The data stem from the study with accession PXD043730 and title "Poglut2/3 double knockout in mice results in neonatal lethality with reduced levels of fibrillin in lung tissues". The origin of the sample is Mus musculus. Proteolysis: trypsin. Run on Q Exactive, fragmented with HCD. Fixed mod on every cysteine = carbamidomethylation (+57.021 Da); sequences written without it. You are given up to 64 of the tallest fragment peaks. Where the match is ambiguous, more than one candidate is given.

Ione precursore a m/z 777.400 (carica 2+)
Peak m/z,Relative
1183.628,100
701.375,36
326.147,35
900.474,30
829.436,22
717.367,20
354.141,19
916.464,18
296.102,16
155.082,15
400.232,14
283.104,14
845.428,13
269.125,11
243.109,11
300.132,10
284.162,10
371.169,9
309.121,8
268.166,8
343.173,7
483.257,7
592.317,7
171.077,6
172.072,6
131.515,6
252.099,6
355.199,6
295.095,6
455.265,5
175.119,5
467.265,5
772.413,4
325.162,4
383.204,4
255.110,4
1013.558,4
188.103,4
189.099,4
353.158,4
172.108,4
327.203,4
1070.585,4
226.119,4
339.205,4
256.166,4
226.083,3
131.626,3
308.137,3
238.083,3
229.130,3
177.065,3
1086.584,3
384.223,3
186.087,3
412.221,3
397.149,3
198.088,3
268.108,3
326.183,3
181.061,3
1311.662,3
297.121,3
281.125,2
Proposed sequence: GANGAP[+15.9949]GIAGAPGFPGAR
Certainty: more likely than not
Fragment assignments:
ion	m/z
internal PG	155.082
internal P[+15.9949]G	171.077
internal NG	172.072
y1	175.119
internal AN	186.087
b3-NH3	226.083
internal GAP	226.119
y2-NH3	229.130
b3	243.109
b4-NH3	283.104
internal P[+15.9949]GI	284.162
b4	300.132
a5	343.173
b5-H2O	353.158
b5-NH3	354.141
internal AP[+15.9949]GI	355.199
b5	371.169
y4-NH3	383.204
y4	400.232
internal P[+15.9949]GIAG	412.221
internal P[+15.9949]GIAGA	483.257
y13^2	592.317
y7	701.375
y8	772.413
y9	829.436
y10	900.474
y11	1013.558
y12	1070.585
y13	1183.628